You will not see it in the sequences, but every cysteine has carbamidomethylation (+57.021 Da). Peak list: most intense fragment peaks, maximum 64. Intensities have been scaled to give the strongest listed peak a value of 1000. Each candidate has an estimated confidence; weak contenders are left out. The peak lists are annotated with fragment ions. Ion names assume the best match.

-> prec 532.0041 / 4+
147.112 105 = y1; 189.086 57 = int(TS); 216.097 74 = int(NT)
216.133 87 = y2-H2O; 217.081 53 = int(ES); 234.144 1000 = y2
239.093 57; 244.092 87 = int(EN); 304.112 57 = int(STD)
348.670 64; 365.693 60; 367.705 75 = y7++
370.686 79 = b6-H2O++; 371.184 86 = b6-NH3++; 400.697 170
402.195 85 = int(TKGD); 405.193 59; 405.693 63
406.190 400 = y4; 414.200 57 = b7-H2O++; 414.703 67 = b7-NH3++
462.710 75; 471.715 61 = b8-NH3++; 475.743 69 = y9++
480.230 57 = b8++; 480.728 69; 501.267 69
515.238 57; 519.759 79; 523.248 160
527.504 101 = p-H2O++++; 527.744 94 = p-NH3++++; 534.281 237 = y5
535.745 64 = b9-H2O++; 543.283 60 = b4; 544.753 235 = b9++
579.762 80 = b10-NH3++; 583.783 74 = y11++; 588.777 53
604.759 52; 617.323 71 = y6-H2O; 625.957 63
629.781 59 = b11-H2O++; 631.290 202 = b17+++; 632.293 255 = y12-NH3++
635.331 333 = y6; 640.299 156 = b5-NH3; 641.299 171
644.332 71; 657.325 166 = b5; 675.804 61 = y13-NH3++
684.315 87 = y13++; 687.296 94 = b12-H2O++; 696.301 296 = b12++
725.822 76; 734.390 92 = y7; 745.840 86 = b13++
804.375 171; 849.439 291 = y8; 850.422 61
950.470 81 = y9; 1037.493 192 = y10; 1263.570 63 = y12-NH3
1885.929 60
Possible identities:
1) KREENTSNESTDVTKGDSK - near certain, 99%
Mods: none
Elemental formula: C83H141N27O38
Calculated mass: 2123.9931 Da
Error: -2.7 ppm
Intensity explained: 78%
Species: Homo sapiens
Precursor neutral mass: 2123.987 Da

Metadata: Organism of origin: Homo sapiens. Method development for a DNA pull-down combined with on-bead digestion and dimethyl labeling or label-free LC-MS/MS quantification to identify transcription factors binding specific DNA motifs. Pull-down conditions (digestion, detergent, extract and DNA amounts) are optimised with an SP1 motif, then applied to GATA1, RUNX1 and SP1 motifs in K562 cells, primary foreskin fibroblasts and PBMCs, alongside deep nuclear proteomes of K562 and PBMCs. The sample: strain: K562; treatment: none (nuclear proteome); extract: nuclear extract, FASP digest; method: label-free, UPS2 spike-in. The peptides result from digestion with trypsin. Frag. method: HCD.